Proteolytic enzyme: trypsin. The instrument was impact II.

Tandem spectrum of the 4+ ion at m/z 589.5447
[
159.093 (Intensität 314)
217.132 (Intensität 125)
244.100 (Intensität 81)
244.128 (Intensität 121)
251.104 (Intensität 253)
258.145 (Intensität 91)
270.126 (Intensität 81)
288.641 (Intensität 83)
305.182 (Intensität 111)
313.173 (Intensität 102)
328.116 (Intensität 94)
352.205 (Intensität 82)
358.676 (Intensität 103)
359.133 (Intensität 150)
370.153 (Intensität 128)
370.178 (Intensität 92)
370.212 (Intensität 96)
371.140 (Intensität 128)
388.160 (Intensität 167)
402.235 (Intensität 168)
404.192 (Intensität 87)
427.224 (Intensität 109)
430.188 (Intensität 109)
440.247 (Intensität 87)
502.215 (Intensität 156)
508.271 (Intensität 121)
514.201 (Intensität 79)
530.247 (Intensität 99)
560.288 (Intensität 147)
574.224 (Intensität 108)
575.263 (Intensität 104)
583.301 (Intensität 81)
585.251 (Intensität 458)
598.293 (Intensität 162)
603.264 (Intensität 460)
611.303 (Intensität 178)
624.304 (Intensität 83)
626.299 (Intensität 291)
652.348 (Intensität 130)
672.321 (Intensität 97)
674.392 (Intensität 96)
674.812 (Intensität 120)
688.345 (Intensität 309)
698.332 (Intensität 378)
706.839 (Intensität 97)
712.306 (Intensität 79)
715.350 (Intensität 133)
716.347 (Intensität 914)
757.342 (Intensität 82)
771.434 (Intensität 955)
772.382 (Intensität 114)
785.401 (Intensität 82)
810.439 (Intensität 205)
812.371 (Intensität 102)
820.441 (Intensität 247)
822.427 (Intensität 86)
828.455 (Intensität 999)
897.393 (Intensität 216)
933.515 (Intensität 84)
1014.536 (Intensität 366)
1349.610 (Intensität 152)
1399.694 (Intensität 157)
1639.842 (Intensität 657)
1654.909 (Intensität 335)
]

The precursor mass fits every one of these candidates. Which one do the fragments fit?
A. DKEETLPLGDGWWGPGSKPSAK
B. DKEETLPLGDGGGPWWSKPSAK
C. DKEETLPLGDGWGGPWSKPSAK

Option A.

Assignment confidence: high, 99%
Fragment ions:
828.455 y(9)
771.434 y(8)
716.347 b(6)
1639.842 y(16)
603.264 b(5)
585.251 b(5)-H2O
698.332 b(6)-H2O
1014.536 y(10)
159.093 imm(W)
810.439 y(9)-H2O
402.235 y(4)
502.215 b(4)
359.133 internal DGW
715.350 y(14)^2+
244.128 b(2)
305.182 y(3)
430.188 internal GWW
575.263 a(5)
358.676 b(6)^2+
706.839 y(14)-NH3^2+
674.392 y(7)
258.145 internal KE